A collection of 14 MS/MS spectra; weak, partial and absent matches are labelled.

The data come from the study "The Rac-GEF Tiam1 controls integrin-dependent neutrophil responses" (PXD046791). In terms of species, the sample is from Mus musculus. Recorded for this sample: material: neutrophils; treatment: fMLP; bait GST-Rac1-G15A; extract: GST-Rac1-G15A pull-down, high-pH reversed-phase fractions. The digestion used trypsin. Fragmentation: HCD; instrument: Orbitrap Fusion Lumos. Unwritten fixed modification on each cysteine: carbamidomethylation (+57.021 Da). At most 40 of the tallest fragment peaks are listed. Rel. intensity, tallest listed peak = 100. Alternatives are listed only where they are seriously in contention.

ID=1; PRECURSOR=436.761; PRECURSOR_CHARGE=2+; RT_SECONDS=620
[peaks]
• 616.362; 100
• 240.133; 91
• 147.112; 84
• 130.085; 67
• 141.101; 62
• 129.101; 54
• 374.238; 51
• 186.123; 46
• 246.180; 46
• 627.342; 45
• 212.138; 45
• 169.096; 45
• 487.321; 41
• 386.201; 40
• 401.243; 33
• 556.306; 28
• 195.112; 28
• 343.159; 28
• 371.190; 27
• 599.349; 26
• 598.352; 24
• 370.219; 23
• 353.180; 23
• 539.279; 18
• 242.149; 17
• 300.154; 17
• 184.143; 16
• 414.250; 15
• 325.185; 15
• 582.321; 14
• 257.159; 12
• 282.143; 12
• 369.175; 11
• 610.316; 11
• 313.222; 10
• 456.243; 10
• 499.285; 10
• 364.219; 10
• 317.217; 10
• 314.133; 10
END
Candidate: KEQLGAVK
Estimated probability: 0.80
Other possibilities: KQELGAVK [0.10]
Peaks accounted for (best match): 147.112 (y1) | 246.180 (y2) | 317.217 (y3) | 374.238 (y4) | 487.321 (y5) | 386.201 (b3) | 499.285 (b4) | 556.306 (b5) | 627.342 (b6) | 129.101 (y1-18) | 130.085 (y1-17) | 598.352 (y6-17) | 240.133 (b2-18) | 369.175 (b3-17) | 539.279 (b5-17) | 610.316 (b6-17) | 599.349 (a6) | 242.149 (int QL) | 353.180 (int EQL-18) | 371.190 (int EQL)

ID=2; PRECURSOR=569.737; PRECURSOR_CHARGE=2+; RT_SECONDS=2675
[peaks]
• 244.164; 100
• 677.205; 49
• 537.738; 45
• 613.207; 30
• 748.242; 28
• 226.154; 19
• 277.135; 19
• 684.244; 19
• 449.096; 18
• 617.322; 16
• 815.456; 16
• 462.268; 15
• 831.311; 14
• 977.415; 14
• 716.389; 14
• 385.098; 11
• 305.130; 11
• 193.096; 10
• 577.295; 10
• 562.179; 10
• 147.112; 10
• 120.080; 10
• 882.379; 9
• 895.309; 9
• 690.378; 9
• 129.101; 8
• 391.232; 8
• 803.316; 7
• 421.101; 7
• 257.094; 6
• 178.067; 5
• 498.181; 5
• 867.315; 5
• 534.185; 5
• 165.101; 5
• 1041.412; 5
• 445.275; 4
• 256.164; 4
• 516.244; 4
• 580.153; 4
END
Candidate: [+42.0106]-M[+15.9949]AEDGDPFAK
Estimated probability: 0.35
Peaks accounted for: 147.112 (y1) | 462.268 (y4) | 577.295 (y5) | 562.179 (b5) | 677.205 (b6) | 129.101 (y1-18) | 498.181 (b5-64) | 613.207 (b6-64) | 534.185 (a5) | 537.738 (precursor-64^2) | 120.080 (imm(F))

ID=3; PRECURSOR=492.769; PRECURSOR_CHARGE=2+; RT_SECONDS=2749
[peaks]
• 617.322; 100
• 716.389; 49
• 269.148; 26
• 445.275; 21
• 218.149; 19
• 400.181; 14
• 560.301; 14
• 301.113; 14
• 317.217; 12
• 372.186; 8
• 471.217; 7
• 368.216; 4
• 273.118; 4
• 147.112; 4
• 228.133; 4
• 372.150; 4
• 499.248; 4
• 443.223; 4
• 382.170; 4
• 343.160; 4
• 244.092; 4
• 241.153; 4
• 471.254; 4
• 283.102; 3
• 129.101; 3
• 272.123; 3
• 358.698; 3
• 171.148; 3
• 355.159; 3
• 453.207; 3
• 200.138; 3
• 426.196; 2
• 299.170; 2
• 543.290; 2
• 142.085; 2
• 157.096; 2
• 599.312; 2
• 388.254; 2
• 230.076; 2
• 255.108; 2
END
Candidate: not identified

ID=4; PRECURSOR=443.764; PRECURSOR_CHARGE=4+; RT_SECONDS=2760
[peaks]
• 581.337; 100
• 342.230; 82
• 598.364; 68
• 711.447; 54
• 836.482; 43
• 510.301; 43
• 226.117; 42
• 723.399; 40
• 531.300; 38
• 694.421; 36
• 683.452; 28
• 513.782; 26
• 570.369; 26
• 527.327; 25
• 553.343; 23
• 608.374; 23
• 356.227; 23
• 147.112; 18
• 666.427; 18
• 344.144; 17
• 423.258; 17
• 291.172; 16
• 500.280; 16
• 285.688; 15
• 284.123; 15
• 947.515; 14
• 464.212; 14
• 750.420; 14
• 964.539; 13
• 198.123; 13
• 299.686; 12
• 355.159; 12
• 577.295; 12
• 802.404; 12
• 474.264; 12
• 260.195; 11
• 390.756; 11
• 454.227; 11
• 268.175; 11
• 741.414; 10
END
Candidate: unassigned

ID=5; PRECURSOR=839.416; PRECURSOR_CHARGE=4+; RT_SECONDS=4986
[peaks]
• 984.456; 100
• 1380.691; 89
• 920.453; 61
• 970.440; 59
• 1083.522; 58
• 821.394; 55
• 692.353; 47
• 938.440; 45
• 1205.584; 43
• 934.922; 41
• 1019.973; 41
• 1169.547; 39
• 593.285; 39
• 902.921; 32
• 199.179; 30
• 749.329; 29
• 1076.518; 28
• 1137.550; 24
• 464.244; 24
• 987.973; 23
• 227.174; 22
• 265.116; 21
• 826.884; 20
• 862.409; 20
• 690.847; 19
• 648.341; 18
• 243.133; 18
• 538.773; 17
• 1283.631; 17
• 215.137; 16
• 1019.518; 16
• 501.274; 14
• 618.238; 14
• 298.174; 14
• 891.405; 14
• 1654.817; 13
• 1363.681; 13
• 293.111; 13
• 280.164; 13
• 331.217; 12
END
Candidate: unidentified

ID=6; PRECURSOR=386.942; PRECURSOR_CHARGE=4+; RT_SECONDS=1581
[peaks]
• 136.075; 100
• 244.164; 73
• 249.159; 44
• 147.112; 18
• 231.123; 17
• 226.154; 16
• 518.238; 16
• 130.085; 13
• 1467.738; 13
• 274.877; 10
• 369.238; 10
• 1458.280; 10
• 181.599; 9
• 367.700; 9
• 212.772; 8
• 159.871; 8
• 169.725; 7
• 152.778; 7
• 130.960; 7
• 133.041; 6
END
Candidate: none found

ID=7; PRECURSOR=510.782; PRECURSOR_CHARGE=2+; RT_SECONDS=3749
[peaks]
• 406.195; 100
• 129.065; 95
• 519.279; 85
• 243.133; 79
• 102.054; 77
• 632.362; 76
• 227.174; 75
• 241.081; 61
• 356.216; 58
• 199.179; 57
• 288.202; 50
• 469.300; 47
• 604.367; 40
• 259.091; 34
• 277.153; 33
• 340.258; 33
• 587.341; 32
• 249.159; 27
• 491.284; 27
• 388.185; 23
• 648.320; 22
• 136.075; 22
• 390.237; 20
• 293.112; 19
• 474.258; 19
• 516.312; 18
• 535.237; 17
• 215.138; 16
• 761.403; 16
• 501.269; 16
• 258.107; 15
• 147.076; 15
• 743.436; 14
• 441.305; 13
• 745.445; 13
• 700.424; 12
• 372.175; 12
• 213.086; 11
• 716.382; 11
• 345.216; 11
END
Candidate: no reliable match

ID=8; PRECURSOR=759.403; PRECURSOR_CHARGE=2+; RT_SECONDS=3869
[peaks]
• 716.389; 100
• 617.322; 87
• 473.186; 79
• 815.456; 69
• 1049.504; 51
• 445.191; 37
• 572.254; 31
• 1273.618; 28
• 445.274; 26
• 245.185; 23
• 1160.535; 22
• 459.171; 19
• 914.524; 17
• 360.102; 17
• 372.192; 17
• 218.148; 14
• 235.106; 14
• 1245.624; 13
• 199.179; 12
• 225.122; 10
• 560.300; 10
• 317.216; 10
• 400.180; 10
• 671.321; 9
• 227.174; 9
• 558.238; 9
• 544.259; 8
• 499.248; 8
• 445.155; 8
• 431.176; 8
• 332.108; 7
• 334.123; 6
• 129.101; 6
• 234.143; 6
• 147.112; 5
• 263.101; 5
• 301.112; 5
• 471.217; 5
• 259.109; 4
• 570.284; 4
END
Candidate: unassigned

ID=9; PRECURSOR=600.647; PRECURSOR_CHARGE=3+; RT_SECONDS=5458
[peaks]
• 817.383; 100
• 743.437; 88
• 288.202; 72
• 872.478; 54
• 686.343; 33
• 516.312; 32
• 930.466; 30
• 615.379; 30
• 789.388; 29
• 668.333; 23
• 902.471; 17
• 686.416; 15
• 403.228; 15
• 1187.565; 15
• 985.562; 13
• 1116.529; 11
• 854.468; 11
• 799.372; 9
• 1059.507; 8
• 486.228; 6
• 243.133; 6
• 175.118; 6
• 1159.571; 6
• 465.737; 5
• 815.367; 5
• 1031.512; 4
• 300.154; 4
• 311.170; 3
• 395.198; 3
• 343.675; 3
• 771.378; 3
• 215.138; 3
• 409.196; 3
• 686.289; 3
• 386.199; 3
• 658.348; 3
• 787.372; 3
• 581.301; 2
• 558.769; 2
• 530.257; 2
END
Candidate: unidentified

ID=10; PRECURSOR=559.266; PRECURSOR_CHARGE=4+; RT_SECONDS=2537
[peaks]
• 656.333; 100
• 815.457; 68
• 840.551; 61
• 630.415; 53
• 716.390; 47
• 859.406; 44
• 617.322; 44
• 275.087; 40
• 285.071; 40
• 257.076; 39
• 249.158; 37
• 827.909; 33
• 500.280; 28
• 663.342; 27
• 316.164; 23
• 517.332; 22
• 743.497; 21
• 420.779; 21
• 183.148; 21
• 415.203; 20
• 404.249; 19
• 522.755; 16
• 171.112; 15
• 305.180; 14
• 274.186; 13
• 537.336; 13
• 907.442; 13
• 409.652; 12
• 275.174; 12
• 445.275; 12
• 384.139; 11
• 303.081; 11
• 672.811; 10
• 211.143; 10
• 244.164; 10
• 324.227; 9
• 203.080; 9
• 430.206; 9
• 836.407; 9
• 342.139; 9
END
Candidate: unassigned

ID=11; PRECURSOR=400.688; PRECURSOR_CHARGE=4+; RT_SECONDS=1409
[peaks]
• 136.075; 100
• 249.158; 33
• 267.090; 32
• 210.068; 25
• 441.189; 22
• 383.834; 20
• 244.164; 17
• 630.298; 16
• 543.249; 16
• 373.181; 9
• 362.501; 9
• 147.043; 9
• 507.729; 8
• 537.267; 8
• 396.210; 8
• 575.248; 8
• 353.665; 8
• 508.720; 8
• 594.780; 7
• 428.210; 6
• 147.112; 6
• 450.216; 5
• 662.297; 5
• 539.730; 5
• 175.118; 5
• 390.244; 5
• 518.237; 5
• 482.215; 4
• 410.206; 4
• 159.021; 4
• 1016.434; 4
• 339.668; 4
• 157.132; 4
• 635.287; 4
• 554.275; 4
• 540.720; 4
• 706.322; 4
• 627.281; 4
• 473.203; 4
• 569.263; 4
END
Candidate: no peptide assigned

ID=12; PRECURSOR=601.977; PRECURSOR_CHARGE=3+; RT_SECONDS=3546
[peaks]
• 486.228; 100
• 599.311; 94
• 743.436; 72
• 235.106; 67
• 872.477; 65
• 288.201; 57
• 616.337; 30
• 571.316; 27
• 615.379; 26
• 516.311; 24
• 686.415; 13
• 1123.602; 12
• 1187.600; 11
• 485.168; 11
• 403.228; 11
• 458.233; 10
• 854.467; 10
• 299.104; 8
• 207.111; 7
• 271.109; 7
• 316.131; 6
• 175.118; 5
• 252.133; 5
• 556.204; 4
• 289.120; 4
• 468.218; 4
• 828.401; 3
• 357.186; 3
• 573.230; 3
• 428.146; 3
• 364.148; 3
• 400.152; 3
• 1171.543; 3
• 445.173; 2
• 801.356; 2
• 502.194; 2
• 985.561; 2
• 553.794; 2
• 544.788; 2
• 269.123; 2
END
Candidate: unknown

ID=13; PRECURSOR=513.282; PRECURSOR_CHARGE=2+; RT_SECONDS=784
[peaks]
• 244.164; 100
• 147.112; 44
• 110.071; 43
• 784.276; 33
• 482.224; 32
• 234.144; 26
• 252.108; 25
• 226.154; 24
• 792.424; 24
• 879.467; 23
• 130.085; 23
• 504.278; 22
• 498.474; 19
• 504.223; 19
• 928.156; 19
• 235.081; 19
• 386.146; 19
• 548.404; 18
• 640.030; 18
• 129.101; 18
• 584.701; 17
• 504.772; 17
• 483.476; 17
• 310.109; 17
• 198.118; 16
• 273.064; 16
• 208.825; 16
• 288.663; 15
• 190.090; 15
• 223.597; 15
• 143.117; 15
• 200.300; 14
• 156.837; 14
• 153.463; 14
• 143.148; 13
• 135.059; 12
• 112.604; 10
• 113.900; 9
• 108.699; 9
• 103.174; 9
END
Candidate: no reliable match

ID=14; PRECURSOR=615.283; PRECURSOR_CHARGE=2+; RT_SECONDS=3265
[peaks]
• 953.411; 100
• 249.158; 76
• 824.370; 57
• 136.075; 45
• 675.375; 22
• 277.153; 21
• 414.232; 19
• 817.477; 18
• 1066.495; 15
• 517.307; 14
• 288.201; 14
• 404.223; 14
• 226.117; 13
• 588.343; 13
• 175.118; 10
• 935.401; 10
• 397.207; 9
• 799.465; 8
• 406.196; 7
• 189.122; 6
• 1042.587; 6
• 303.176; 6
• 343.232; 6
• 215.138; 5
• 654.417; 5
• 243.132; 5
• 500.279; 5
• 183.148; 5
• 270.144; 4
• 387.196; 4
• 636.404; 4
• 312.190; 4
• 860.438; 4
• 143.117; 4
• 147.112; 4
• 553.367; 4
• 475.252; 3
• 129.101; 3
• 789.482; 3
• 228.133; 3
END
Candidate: none found